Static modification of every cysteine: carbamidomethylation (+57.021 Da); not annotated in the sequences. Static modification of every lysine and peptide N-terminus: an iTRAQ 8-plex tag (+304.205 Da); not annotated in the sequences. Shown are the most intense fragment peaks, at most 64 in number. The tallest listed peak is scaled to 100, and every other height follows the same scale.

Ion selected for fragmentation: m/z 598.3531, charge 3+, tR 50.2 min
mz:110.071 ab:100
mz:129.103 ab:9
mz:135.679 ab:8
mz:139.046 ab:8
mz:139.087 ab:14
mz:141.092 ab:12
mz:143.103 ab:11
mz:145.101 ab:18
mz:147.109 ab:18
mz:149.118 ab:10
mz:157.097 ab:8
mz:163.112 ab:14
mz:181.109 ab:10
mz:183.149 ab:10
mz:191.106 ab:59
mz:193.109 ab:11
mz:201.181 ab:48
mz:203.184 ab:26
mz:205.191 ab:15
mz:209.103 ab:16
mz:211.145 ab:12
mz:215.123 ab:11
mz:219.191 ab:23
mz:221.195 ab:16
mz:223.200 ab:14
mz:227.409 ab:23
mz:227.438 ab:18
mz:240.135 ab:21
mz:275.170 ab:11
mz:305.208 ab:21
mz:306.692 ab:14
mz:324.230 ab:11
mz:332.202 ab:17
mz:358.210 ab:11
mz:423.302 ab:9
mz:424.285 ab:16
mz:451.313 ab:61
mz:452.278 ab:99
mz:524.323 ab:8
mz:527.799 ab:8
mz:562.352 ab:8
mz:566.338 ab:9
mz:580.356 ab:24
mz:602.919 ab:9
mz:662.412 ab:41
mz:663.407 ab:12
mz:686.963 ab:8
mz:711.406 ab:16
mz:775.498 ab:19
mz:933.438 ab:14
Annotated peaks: 451.31 -> y1 +K; 580.36 -> y2 +E; 711.41 -> y3 +M; 452.28 -> b1 +F; 662.41 -> b3 +PL; 775.50 -> b4 +L; 562.35 -> y2-H2O; 424.29 -> a1; 110.07 -> imm H; 305.21 -> tag ion
Hits:
1) FPLLVAHMEK (confidence 0.98)
PTMs: only the fixed ones
Formula: C70[13C]14H137N19[15N]2O19S
Theoretical neutral mass: 1792.0531 Da
Error: -8.7 ppm
Matched intensity: 40%
Cleavages seen: 6 of 9
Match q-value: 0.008
Order not shown by the fragments: P2-L3, V5-H7

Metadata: Biological source: Capra hircus. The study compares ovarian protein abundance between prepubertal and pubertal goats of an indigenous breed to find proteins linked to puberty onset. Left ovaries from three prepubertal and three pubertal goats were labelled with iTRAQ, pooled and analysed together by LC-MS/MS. Peptides were generated by digestion with trypsin. Which instrument? Q Exactive HF.